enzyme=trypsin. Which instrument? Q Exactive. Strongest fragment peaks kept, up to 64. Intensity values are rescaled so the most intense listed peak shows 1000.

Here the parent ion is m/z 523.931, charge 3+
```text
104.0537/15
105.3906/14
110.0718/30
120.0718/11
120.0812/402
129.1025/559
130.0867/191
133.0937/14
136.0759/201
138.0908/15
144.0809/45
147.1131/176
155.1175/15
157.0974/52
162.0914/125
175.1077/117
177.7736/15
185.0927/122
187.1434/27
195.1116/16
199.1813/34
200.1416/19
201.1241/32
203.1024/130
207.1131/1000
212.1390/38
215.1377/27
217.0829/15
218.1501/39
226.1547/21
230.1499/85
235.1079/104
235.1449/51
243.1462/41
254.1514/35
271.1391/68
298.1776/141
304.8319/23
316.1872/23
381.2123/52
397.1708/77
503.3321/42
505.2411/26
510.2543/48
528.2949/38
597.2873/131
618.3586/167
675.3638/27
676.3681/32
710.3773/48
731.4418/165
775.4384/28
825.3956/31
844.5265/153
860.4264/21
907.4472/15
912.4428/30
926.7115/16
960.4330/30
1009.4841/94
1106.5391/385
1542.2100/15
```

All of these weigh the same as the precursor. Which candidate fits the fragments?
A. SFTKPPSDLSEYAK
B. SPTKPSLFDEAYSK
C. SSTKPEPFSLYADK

The answer is A, SFTKPPSDLSEYAK. Matching the b and y ions to the spectrum gives 13 for A, 3 for B and 1 for C.

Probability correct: 0.99
Annotation: 120.0812 immonium F; 129.1025 y1-H2O; 130.0867 y1-NH3; 136.0759 immonium Y; 147.1131 y1; 157.0974 internal-PS-CO; 185.0927 internal-PS; 195.1116 internal-PP; 200.1416 y2-H2O; 201.1241 y2-NH3; 207.1131 a2; 212.1390 internal-TK-H2O; 217.0829 internal-SE; 218.1501 y2; 226.1547 internal-KP; 230.1499 internal-TK; 235.1079 b2; 381.2123 y3; 397.1708 internal-PPSD; 505.2411 y9 2+; 510.2543 y4; 597.2873 y5; 710.3773 y6; 825.3956 y7; 860.4264 b8; 912.4428 y8; 1009.4841 y9; 1106.5391 y10